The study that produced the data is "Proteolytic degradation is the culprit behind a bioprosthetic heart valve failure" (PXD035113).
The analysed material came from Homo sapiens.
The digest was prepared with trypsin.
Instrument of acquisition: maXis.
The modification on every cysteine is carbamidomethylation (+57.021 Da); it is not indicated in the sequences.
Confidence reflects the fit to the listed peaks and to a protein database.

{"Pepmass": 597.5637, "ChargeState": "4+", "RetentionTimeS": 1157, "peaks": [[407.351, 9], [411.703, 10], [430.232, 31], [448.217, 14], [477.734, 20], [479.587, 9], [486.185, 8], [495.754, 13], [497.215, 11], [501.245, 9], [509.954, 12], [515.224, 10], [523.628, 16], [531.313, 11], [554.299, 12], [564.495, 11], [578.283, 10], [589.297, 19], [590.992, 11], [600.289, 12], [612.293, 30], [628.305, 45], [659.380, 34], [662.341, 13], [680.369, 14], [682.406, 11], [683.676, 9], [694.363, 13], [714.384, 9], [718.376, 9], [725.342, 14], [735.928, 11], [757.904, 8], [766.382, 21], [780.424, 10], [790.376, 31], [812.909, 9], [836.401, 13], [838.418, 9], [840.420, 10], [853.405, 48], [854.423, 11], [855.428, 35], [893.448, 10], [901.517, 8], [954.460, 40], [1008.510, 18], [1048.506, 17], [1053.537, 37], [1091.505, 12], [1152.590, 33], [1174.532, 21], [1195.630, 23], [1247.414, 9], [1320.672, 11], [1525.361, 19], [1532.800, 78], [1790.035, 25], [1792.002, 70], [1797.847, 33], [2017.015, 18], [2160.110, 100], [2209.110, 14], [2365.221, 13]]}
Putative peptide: NILDRQDPPSVVVTSHQAPGEK - 90%
Elemental formula: C102H167N31O35
Matched intensity: 39%
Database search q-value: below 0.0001
From protein: Zinc-alpha-2-glycoprotein (AZGP1, P25311)
Position in protein: 199-220
Species: Homo sapiens
Neutral mass: 2386.226 Da
Peak assignments: y20 = 2160.110, y15 = 1532.800, y8 = 853.405, y9 = 954.460, y10 = 1053.537, b7 = 855.428, y11 = 1152.590, y4 = 430.232, y6-17 = 612.293, y7 = 766.382, y9(2+) = 477.734, y13-18 = 1320.672, y14(2+) = 718.376, y15-18(2+) = 757.904